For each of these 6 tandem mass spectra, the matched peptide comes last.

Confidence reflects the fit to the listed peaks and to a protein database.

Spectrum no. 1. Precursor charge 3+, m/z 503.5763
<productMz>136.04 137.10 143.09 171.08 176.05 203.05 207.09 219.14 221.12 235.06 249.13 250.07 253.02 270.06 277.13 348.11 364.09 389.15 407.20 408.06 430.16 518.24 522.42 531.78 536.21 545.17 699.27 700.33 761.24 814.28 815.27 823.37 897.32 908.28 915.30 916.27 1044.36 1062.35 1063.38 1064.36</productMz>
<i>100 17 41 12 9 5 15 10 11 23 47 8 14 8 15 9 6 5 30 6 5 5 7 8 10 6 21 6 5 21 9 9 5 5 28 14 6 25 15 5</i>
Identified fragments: 136.04 imm. Y | 249.13 a2 | 407.20 y3 | 915.30 y7 | 1062.35 y8 | 699.27 y5 | 814.28 y6 | 1063.38 y8 13C | 277.13 b2 | 916.27 y7 13C | 253.02 y2-17 | 536.21 y4 | 348.11 b3 | 815.27 y6 13C | 270.06 y2 | 531.78 y8^2 | 700.33 y5 13C | 1044.36 y8-18 | 408.06 y3 13C | 518.24 y4-18 | 389.15 y3-18 | 430.16 b4-17 | 897.32 y7-18
What it could be:
1. LYAVFTDYEHDK[+8.0142]: 99%
Bond coverage: 9 of 11
Observed mass: 1507.707 Da
Stretches of unproven order: L1-Y2, D11-K12

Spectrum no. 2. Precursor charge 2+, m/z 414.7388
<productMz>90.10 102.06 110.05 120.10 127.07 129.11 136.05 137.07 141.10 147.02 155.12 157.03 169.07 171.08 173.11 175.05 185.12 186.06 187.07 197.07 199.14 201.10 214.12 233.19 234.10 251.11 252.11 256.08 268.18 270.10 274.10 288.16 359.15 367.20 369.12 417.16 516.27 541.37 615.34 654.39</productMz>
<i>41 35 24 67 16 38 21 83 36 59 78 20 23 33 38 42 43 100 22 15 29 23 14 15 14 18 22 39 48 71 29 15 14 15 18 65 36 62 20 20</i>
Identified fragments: 186.06 a2 | 137.07 y1-18 | 155.12 y1 | 270.10 y2 | 120.10 imm. F | 417.16 y3 | 516.27 y4 | 252.11 y2-18 | 615.34 y5 | 197.07 b2-17 | 214.12 b2
What it could be:
1. NVVVFDK[+8.0142]: 99%
Bond coverage: 5 of 6
Observed mass: 827.463 Da
Stretches of unproven order: N1-V2

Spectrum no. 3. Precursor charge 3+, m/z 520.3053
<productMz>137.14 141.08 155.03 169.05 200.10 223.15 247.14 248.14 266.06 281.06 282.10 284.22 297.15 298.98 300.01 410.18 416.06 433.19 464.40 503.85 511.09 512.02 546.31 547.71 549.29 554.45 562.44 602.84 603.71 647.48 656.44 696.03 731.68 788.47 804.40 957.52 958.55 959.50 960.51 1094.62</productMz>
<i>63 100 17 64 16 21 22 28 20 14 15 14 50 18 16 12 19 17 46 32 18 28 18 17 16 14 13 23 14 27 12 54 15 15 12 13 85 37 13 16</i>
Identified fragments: 141.08 a2 | 958.55 y8 | 169.05 b2 | 137.14 y1-18 | 696.03 y12^2 | 464.40 y12^3 | 959.50 y8 13C | 248.14 b3-18 | 647.48 y11^2 | 602.84 y10-18^2 | 266.06 b3 | 547.71 y9^2 | 155.03 y1 | 549.29 y4 | 1094.62 y9 | 731.68 y13^2 | 284.22 y2
What it could be:
1. PAPAQK[+8.0142]PAQLK[+8.0142]EEK[+8.0142]: 99%
Bond coverage: 8 of 13
Observed mass: 1557.894 Da
Stretches of unproven order: A4-Q5, P7-L10, K11-E12

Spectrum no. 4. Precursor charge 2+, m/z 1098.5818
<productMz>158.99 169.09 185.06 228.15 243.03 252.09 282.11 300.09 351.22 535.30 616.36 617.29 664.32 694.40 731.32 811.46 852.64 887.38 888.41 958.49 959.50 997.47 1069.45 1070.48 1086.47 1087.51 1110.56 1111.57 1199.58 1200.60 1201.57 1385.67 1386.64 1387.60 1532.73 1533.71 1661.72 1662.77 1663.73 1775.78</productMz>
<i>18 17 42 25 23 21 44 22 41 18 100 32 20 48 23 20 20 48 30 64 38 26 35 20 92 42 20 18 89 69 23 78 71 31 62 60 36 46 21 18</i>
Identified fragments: 616.36 y5 | 1086.47 y10 | 1199.58 y11 | 1385.67 y12 | 1386.64 y12 13C | 1200.60 y11 13C | 958.49 y9 | 1532.73 y13 | 1533.71 y13 13C | 887.38 y8 | 1662.77 y14 13C | 1087.51 y10 13C | 185.06 y1 | 351.22 b3 | 959.50 y9 13C | 1661.72 y14 | 1069.45 y10-17 | 617.29 y5 13C | 888.41 y8 13C | 997.47 b8 | 731.32 y6 | 1070.48 y10-17 13C | 1110.56 b9 | 811.46 b7 | 664.32 b6 | 158.99 imm. W | 535.30 b5 | 1111.57 b9 13C
What it could be:
1. VK[+8.0142]DALEFWLQAGVDGFQVR[+10.0083]: 99%
Bond coverage: 11 of 18
Observed mass: 2195.149 Da
Stretches of unproven order: V1-D3, A4-L5, G12-V13, G15-V18

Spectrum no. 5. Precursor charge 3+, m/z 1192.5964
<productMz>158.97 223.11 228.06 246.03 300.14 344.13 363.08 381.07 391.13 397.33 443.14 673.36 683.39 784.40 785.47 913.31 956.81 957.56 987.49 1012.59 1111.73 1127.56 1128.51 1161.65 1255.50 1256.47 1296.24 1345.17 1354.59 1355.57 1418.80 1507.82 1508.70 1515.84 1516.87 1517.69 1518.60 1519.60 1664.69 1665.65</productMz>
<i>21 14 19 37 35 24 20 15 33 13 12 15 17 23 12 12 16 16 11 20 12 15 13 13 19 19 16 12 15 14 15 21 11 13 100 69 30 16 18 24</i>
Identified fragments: 246.03 b3 | 391.13 b4-18 | 1665.65 y28^2 | 784.40 y7 | 158.97 b2 | 1012.59 y9 | 1255.50 y11 | 1256.47 y11 13C | 228.06 b3-18 | 1664.69 y14 | 683.39 y6 | 956.81 b17^2 | 1354.59 y12 | 1127.56 y10 | 381.07 a4 | 1355.57 y12 13C | 397.33 y3 | 1128.51 y10 13C | 913.31 y8 | 785.47 y7 13C | 1111.73 b19^2 | 987.49 b9
What it could be:
1. SASYK[+8.0142]PVFVTEITDDLHFYVQDVETGTQLEK[+8.0142]: 99%
Bond coverage: 12 of 30
Observed mass: 3574.767 Da
Stretches of unproven order: S1-A2, Y4-V9, T10-H17, F18-Y19, G26-Q28, L29-K31

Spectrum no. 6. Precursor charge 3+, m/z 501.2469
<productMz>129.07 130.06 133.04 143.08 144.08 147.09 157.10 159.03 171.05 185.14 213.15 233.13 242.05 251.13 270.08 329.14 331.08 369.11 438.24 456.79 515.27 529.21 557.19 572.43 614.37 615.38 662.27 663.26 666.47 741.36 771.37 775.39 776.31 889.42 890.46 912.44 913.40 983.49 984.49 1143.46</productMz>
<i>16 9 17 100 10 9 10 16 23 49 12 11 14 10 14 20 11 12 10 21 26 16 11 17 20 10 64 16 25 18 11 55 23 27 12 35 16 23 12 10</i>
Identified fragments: 143.08 a2 | 662.27 y5 | 775.39 y6 | 185.14 y1 | 912.44 y7 | 515.27 y4 | 666.47 y11^2 | 776.31 y6 13C | 983.49 y8 | 171.05 b2 | 456.79 y7^2 | 329.14 y3 | 572.43 y9^2 | 159.03 imm. W | 663.26 y5 13C | 913.40 y7 13C | 242.05 y2 | 984.49 y8 13C | 1143.46 y9
What it could be:
1. AVSTC[+57.0215]AHLFWSGR[+10.0083]: 99%
Bond coverage: 10 of 12
Observed mass: 1500.719 Da
Stretches of unproven order: A1-V2, S3-T4

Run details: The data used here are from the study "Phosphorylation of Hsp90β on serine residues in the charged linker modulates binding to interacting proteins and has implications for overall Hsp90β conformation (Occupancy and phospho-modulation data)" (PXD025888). Source species: Homo sapiens. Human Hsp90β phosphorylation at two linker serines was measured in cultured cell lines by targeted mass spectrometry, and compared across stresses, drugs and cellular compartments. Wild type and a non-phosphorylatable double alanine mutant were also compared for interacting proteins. Instrument for these spectra: Orbitrap Fusion. The fragment scans are low resolution (about ±0.5 m/z).